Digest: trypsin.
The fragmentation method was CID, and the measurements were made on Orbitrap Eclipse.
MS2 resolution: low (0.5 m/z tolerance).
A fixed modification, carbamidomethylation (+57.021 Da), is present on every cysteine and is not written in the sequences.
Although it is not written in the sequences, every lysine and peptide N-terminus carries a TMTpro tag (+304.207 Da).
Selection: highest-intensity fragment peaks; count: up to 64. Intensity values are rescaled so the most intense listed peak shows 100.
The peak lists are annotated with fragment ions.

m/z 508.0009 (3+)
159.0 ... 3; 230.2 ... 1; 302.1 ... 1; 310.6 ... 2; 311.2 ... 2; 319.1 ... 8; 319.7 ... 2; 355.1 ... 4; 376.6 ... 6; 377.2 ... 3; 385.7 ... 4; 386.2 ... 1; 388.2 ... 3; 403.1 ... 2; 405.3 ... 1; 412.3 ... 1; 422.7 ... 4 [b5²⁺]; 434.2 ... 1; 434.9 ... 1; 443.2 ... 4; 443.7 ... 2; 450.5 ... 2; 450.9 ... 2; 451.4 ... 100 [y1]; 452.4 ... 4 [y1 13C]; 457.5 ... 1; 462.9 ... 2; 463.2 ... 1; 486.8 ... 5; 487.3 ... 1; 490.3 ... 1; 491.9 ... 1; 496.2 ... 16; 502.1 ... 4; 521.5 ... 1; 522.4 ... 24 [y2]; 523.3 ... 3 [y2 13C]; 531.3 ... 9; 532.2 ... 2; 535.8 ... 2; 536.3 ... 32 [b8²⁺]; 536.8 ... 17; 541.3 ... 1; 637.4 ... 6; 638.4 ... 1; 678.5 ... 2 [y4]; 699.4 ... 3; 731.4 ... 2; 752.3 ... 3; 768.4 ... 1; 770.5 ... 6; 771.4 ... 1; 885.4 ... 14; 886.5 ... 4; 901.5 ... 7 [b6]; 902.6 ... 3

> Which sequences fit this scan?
{"ALIELGVAK": "very strong, 99%"}

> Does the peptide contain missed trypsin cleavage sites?
No missed cleavages.